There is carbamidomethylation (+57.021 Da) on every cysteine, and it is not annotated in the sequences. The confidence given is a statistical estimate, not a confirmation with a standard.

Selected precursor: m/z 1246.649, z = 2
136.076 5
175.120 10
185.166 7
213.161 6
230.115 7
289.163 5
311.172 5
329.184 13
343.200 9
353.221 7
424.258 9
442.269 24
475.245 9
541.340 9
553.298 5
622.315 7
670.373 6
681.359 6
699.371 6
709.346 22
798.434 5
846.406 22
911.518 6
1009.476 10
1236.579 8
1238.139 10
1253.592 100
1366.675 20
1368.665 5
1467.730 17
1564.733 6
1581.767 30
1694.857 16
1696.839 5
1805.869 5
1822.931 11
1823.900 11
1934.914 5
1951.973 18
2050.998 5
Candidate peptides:
  LVSAAVEQLNTLPFYHSFWNR | 99%
Mods: none; Formula: C117H170N30O31; Explained intensity: 90%; Bond coverage: 16 of 20; Precursor neutral mass: 2491.283 Da; Stretches of unproven order: L1-V2, S3-A5, P13-F14
Peak annotations:
ion	m/z
y9	1253.592
y12	1581.767
b5	442.269
y5	709.346
y6	846.406
y10	1366.675
y15	1951.973
y11	1467.730
y13	1694.857
int(LNT)	329.184
y14	1822.931
precursor-17^2	1238.139
y7	1009.476
y1	175.120
b5-18	424.258
y3	475.245
b6	541.340
y9-17	1236.579
b4-18	353.221
int(SAA)	230.115
a2	185.166
y4	622.315
b2	213.161
b9	911.518
b7	670.373
y12-17	1564.733
y14-17	1805.869
b8	798.434
y16	2050.998
int(LNT-18)	311.172
y2	289.163
imm(Y)	136.076
y15-17	1934.914

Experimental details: Sample origin: Arabidopsis thaliana. Sample conditions: strain: Col-0; genotype: wild type; material: seedlings (cotyledons); treatment: lincomycin; time: 6 days after sowing; extract: soluble protein fraction. Digestion: trypsin. Acquisition instrument: Q Exactive.